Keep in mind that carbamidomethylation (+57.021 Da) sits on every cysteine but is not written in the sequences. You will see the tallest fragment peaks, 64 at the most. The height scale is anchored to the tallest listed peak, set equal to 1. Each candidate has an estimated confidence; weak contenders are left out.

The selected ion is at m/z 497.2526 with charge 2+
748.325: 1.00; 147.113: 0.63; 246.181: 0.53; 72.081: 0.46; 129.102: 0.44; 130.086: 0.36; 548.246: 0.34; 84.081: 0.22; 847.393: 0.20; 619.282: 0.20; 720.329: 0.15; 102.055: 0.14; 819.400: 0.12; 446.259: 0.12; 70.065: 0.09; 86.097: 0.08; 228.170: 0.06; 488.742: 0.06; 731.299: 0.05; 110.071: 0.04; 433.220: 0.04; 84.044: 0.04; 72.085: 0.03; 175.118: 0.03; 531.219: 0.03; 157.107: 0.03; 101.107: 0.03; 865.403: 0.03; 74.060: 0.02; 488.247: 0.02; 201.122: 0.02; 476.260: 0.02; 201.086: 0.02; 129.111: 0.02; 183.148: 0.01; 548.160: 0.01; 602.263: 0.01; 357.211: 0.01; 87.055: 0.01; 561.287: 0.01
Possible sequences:
#1 RFEDAEVK - 99%
Modifications: none
Precursor mass error: -2.1 ppm
Intensity explained: 92%
Bonds covered: 5 of 7
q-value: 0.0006
Fragment matches: V immonium (72.081); E-H2O immonium (84.044); K-NH3 immonium (84.081); K immonium (101.107); E immonium (102.055); y1-H2O (129.102); a1 (129.111); y1-NH3 (130.086); y1 (147.113); internal AE (201.086); y2-H2O (228.170); y2 (246.181); y3-H2O (357.211); b3 (433.220); y4 (446.259); precursor-H2O(2+) (488.247); precursor-NH3(2+) (488.742); b4-NH3 (531.219); b4 (548.246); y5 (561.287); b5 (619.282); a6 (720.329); b6-NH3 (731.299); b6 (748.325); a7 (819.400); b7 (847.393)

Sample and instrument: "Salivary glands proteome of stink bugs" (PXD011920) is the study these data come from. Salivary glands of four mature females per species dissected, sonicated in extraction buffer, centrifuged; reduced, alkylated, 2D Clean-Up Kit, in-solution trypsin digestion; nanoLC-ESI Q Exactive Plus, positive mode. Sample details: material: salivary glands (mature females); extract: soluble protein, trypsin digest. The enzyme used for digestion was trypsin. Acquisition instrument: Q Exactive Plus.